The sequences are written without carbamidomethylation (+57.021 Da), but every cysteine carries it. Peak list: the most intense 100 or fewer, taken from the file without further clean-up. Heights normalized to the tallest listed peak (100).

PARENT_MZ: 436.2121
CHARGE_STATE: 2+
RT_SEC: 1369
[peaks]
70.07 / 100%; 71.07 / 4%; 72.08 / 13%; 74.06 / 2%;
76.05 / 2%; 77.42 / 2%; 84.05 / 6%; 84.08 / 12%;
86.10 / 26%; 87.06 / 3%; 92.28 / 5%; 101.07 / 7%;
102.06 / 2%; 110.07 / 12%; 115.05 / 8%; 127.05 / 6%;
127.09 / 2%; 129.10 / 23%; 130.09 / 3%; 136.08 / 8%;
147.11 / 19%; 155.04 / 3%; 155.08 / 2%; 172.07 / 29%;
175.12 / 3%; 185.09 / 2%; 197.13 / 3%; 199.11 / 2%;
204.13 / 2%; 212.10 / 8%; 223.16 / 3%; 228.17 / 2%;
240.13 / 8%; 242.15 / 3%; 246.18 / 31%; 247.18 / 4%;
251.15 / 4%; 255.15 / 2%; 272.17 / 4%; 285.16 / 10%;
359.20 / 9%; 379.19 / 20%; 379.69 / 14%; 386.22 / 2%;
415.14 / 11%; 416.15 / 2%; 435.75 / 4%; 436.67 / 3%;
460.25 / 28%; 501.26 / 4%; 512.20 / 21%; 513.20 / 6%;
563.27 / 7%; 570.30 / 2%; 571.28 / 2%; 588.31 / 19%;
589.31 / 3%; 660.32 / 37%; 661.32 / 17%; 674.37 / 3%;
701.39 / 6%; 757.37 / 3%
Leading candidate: GGPPSDDVK - firm
Chemical formula: C36H58N10O15
Precursor error: +1.5 ppm
Share of listed intensity explained: 61%
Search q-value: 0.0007
Source protein: RL12, ribosomal protein 11 60S large ribosomal subunit (RL12, B8BTS3)
Location: 2-10
Neutral mass: 870.410 Da
Residues whose order the peaks leave open: S5-D7
Peak labels:
70.07  P immonium
71.07  P immonium isotope
72.08  V immonium
84.08  K-NH3 immonium
87.06  a2
115.05  b2
127.09  GP-CO internal
129.10  y1-H2O
130.09  y1-NH3
147.11  y1
155.08  GP internal
185.09  PS internal
212.10  b3
228.17  y2-H2O
246.18  y2
247.18  y2 isotope
379.19  y7++
379.69  y7++ isotope
415.14  PSDD internal
416.15  PSDD internal isotope
512.20  PPSDD internal
513.20  PPSDD internal isotope
563.27  y5
660.32  y6
661.32  y6 isotope
757.37  y7

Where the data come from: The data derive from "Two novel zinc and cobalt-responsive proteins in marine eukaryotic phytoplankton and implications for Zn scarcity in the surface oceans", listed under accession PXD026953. Conditions of this sample: organism: Thalassiosira pseudonana; strain: CCMP1335; material: whole cells; treatment: zinc added (no cobalt); time: log phase; medium: EDTA-buffered trace metal seawater medium. Protease used: trypsin. For these measurements the instrument was Q Exactive.